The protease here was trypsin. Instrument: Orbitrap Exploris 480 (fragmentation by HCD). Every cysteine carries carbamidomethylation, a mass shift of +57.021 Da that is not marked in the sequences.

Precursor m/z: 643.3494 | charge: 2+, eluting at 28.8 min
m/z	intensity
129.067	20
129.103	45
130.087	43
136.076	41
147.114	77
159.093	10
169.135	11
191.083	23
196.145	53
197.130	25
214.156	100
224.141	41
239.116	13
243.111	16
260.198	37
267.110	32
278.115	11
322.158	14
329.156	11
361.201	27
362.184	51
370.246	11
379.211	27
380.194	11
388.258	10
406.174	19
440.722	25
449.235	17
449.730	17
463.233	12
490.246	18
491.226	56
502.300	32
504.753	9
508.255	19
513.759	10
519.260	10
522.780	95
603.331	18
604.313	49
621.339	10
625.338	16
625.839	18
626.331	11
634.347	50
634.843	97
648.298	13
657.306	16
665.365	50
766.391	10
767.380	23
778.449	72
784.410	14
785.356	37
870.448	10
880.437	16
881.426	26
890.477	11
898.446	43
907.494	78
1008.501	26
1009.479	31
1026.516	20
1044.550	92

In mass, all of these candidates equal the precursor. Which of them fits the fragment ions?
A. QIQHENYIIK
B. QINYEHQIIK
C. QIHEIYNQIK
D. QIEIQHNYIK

Candidate C.

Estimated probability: 99%
Matched peaks: y1-H2O at 129.103 | y1-NH3 at 130.087 | imm Y at 136.076 | y1 at 147.114 | a2 at 214.156 | b2-H2O at 224.141 | internal HE-CO at 239.116 | internal NQ at 243.111 | y2 at 260.198 | internal HE at 267.110 | internal YN at 278.115 | b3-H2O at 361.201 | b3-NH3 at 362.184 | y3-H2O at 370.246 | b3 at 379.211 | internal IHE at 380.194 | y3 at 388.258 | internal YNQ at 406.174 | b7-H2O(2+) at 440.722 | b7(2+) at 449.730 | b4-H2O at 490.246 | b4-NH3 at 491.226 | y4 at 502.300 | b8-H2O(2+) at 504.753 | b4 at 508.255 | b8(2+) at 513.759 | internal IYNQ at 519.260 | y8(2+) at 522.780 | b5-H2O at 603.331 | b5-NH3 at 604.313 | b5 at 621.339 | p-H2O(2+) at 634.347 | p-NH3(2+) at 634.843 | y5 at 665.365 | b6-H2O at 766.391 | b6-NH3 at 767.380 | y6 at 778.449 | b6 at 784.410 | a7 at 870.448 | b7-H2O at 880.437 | b7-NH3 at 881.426 | b7 at 898.446 | y7 at 907.494 | b8-H2O at 1008.501 | b8-NH3 at 1009.479 | b8 at 1026.516 | y8 at 1044.550